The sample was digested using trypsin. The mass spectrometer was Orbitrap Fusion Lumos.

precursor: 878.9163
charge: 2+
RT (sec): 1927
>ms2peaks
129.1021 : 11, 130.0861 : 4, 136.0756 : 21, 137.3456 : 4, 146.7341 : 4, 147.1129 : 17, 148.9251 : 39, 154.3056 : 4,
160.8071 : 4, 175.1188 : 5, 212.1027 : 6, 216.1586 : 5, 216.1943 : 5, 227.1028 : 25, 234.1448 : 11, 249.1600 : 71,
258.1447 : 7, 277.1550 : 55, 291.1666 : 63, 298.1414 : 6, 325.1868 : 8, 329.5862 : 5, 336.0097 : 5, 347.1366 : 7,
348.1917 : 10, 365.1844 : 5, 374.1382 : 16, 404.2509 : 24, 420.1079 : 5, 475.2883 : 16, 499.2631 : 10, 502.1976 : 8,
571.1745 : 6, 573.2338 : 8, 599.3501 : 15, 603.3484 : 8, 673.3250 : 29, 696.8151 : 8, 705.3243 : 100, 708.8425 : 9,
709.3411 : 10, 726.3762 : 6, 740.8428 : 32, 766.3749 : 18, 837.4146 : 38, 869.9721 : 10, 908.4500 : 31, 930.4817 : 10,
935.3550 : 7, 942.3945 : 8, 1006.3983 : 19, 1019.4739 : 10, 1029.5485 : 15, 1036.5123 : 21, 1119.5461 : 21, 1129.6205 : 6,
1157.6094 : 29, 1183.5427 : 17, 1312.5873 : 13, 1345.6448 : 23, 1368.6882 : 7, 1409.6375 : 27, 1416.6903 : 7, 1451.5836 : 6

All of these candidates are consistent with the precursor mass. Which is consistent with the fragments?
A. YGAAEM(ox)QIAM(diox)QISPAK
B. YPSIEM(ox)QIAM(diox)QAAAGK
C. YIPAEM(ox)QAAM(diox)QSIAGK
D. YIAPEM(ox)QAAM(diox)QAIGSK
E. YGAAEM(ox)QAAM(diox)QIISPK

Candidate D. The matched b and y ions number 1 for A, 1 for B, 11 for C, 17 for D and 1 for E.

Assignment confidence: 0.90
Ion assignments: 147.11 y1, 234.14 y2, 291.17 y3, 404.25 y4, 475.29 y5, 603.35 y6, 766.37 y7, 837.41 y8, 908.45 y9, 1036.51 y10, 1183.54 y11, 1312.59 y12, 1409.64 y13, 705.32 y13++, 740.84 y14++, 277.16 b2, 348.19 b3, 129.10 y1-H2O, 130.09 y1-NH3, 1019.47 y10-NH3, 1119.55 y11-CH4SO, 1345.64 y13-CH4SO, 673.33 y13-CH4SO++, 696.82 y13-NH3++, 708.84 y14-CH4SO++, 249.16 a2, 227.10 internal PE, 258.14 internal IGS, 298.14 internal APE, 347.14 internal M(ox)QA, 374.14 internal PEM(ox), 502.20 internal PEM(ox)Q, 573.23 internal PEM(ox)QA, 136.08 Y immonium, 709.34 y14-CH4SO++ iso1